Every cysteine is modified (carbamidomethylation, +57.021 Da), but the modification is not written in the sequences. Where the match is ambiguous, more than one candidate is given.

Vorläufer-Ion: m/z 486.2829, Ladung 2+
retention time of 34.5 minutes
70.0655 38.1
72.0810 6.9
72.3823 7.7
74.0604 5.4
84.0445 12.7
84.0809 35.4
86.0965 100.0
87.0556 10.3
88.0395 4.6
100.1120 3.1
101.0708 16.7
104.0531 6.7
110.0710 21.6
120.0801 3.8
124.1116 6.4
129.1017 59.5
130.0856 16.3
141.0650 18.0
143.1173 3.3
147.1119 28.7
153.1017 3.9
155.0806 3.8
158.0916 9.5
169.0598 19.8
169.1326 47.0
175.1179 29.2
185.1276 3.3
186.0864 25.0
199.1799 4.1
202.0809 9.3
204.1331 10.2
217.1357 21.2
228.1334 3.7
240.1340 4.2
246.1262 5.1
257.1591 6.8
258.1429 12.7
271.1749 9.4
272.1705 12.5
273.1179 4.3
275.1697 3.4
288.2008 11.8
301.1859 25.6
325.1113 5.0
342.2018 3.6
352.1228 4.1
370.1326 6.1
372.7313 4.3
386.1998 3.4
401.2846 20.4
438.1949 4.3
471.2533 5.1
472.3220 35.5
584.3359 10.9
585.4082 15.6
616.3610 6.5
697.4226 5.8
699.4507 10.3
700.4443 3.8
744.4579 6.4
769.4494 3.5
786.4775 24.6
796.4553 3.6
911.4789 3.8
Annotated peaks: y1 +R at 175.1179 | y2 +L at 288.2008 | y3 +I at 401.2846 | y4 +A at 472.3220 | y5 +L at 585.4082 | y6 +N at 699.4507 | y7 +S at 786.4775 | b2 +AN at 186.0864 | b3 +S at 273.1179 | y2-17 at 271.1749 | y7-17 at 769.4494 | b2-17 at 169.0598 | b4-17 at 370.1326 | a2 at 158.0916 | internal SNLA at 386.1998 | Imm-L/I at 86.0965 | Imm-N at 87.0556
Possible sequences:
* ANSNLAILR	0.99
Modified residues: none
Molecular formula: C41H74N14O13
Precursor error: -4.9 ppm
Matched intensity: 39%
Bonds covered: 7 of 8
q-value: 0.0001
Source protein: Diaminopimelate decarboxylase (lysA, A0A0K2G781)
Species: Nitrospira moscoviensis

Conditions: The origin of the sample is Nitrospira moscoviensis. Soluble proteins: bead/sonication lysis, TCA precipitation, urea, DTT/IAM, trypsin, high pH RP fractionation (8 fractions). Membranes: French press, ultracentrifugation, DDM solubilisation, LysC/trypsin/chymotrypsin digests, Oasis HLB. Nano-LC DDA on Q Exactive Plus, duplicate injections. Digested with trypsin.